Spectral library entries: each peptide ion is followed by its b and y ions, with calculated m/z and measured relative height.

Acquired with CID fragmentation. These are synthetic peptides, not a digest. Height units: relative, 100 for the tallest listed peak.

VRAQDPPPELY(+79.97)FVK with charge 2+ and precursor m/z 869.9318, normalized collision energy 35
455.272 = 2 b4
552.296 = 2 b10^2+
570.299 = 100 b5
636.279 = 1 y4
673.811 = 4 b11^2+
747.345 = 2 b12^2+
749.363 = 2 y5
820.398 = 11 y13^2+
975.459 = 2 y7
990.500 = 2 b9
1072.511 = 3 y8
1103.584 = 1 b10
1169.564 = 81 y9

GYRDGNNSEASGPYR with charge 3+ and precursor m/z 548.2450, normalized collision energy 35
175.119 = 2 y1
218.121 = 3 y3^2+
290.148 = 6 y5^2+
325.666 = 9 y6^2+
338.182 = 3 y2
377.193 = 3 b3
389.167 = 4 b7^2+
390.188 = 3 y7^2+
432.683 = 23 b8^2+
433.704 = 11 y8^2+
435.235 = 28 y3
490.725 = 3 y9^2+
492.257 = 69 y4
497.205 = 54 b9^2+
532.723 = 69 b10^2+
576.239 = 33 b11^2+
579.289 = 88 y5
604.750 = 13 b12^2+
633.771 = 5 y12^2+
650.326 = 100 y6
653.276 = 2 b13^2+
663.284 = 4 b6
711.821 = 3 y13^2+
734.808 = 3 b14^2+
777.327 = 8 b7
779.368 = 28 y7
864.359 = 7 b8
866.400 = 5 y8
993.402 = 7 b9
1064.439 = 2 b10

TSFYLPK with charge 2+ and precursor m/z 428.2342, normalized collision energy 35
147.113 = 5 y1
189.087 = 28 b2
244.166 = 13 y2
260.660 = 2 y4^2+
334.194 = 16 y5^2+
336.155 = 4 b3
357.250 = 14 y3
377.710 = 4 y6^2+
499.219 = 6 b4
520.313 = 21 y4
612.303 = 6 b5
667.381 = 100 y5
709.356 = 3 b6
754.413 = 8 y6